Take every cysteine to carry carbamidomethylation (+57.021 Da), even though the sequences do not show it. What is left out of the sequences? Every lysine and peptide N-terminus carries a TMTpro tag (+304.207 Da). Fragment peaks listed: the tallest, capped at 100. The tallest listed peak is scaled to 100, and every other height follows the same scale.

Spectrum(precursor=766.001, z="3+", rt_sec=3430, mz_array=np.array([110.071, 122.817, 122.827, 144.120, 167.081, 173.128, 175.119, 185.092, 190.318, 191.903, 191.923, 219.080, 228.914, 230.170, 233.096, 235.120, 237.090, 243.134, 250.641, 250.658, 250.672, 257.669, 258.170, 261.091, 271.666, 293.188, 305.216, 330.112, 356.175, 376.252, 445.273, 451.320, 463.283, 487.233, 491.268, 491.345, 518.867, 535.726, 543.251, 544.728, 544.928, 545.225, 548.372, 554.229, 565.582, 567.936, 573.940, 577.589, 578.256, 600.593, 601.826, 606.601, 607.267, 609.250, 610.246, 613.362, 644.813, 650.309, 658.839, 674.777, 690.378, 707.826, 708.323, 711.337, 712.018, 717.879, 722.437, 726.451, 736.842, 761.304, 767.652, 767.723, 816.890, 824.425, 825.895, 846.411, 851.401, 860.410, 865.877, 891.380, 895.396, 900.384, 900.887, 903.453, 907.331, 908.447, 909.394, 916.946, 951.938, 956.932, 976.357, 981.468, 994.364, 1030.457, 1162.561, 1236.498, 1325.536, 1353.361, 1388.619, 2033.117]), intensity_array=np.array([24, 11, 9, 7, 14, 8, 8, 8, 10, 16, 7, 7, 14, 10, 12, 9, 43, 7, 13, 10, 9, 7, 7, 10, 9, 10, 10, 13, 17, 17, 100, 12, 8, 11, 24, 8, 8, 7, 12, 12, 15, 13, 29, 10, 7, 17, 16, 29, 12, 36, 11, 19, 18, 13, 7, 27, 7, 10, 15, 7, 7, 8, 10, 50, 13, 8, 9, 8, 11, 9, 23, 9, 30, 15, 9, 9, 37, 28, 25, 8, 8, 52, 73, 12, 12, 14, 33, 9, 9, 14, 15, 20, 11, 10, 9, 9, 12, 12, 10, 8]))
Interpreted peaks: 237.09 (y2); 376.25 (b1); 543.25 (b2); 711.34 (b4); 824.43 (b5); 1162.56 (b9); 650.31 (b10++); 707.83 (b11++); 865.88 (b15++); 909.39 (b16++); 1030.46 (b18++); 219.08 (y2-H2O); 445.27 (b2-H3PO4); 613.36 (b4-H3PO4); 726.45 (b5-H3PO4); 658.84 (b11-H3PO4++); 816.89 (b15-H3PO4++); 860.41 (b16-H3PO4++); 900.38 (b16-H2O++); 916.95 (b17-H3PO4++); 956.93 (b17-H2O++); 981.47 (b18-H3PO4++); 110.07 (immonium H); 305.22 (intact tag); 708.32 (b11++ M+1); 900.89 (b16-H2O++ M+1)
Peptide: AS(ph)PALGSGHHDGSGDSLEMS
Chance of being right: 0.99
PTMs: phosphorylation on S2
Elemental formula: C84[13C]7H144N25[15N]2O38PS
Calculated mass: 2294.9799 Da
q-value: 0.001
Peptide ends: one end was not made by the enzyme
Order taken from the database: P3-A4, G6-H9, G12-D15, L17-E18, M19-S20

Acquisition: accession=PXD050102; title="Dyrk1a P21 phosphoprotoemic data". Species of origin: Mus musculus. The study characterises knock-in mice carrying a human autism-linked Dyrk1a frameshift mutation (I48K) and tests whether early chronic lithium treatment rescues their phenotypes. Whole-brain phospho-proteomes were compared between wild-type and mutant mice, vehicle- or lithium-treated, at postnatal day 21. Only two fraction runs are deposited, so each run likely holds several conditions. Sample conditions: material: whole brain; time: postnatal day 21; extract: phosphopeptide immunoaffinity enrichment. Cleavage enzyme: trypsin. Acquired on Orbitrap Fusion with HCD.